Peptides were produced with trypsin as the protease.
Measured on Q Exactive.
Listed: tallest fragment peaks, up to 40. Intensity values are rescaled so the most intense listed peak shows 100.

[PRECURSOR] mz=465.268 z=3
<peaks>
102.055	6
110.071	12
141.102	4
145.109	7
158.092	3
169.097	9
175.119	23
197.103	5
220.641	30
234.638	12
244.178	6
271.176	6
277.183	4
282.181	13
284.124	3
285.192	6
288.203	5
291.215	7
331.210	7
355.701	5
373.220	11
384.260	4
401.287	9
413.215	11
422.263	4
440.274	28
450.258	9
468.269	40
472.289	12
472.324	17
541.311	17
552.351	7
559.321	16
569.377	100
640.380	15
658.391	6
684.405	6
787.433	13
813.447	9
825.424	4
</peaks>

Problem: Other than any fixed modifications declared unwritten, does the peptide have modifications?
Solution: Modified: yes (an iTRAQ 4-plex tag on the N-terminus).

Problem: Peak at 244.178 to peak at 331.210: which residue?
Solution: The residue matching the gap of 87.032 is serine (S), residue mass 87.032.

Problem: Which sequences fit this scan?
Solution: {"[iTRAQ4plex]-VSHIEDPALIR": "secure, 99%"}

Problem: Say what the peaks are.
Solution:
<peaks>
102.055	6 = E immonium
110.071	12 = H immonium
141.102	4 = internal-PA-CO
145.109	7 = cleaved tag
158.092	3 = y1-NH3
169.097	9 = internal-PA
175.119	23 = y1
197.103	5 = ?
220.641	30 = ?
234.638	12 = b3 2+
244.178	6 = b1
271.176	6 = y2-NH3
277.183	4 = ?
282.181	13 = internal-PAL
284.124	3 = internal-DPA
285.192	6 = y5 2+
288.203	5 = y2
291.215	7 = ?
331.210	7 = b2
355.701	5 = b5 2+
373.220	11 = ?
384.260	4 = y3-NH3
401.287	9 = y3
413.215	11 = b6 2+
422.263	4 = ?
440.274	28 = a3
450.258	9 = b3-H2O
468.269	40 = b3
472.289	12 = ?
472.324	17 = y4
541.311	17 = ?
552.351	7 = y5-NH3
559.321	16 = ?
569.377	100 = y5
640.380	15 = ?
658.391	6 = ?
684.405	6 = y6
787.433	13 = ?
813.447	9 = y7
825.424	4 = b6
</peaks>

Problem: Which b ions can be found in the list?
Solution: b1, b2, b3, b5 and b6.

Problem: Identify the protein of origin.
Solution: NADH dehydrogenase [ubiquinone] 1 beta subcomplex subunit 4 (Ndufb4, Q9CQC7), residues 57 to 67.